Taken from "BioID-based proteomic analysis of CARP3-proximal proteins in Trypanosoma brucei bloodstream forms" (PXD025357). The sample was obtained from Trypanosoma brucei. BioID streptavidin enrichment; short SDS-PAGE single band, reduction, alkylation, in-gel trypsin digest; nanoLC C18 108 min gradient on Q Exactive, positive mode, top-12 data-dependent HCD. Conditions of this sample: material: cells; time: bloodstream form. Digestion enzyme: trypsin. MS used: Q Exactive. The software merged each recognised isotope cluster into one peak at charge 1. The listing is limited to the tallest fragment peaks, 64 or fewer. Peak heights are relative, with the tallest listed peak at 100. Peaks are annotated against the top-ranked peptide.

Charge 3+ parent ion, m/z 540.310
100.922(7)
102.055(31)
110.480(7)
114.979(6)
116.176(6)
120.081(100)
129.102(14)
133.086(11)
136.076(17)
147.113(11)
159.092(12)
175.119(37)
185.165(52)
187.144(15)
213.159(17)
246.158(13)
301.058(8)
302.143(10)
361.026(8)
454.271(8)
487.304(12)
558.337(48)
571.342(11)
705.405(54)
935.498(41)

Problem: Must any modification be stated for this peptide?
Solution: No.

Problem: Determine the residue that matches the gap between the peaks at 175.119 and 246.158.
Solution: The residue mass of alanine (A) is 71.037, which matches the gap of 71.039.

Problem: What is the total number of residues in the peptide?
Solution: Peptide length = 15 residues.

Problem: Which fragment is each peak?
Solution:
ion	m/z
y1	175.119
y2	246.158
y4	487.304
y5	558.337
y6	705.405
y8	935.498
b2	213.159
b6	571.342
a2	185.165
immonium E	102.055
immonium F	120.081

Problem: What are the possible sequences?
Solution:
1. VLSAVTITEFAQLAR (0.99)

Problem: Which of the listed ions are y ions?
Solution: y1, y2, y4, y5, y6 and y8.

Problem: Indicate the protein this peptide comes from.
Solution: Uncharacterized protein (Tb07.22O10.180, Q57XQ0), residues 255 to 269.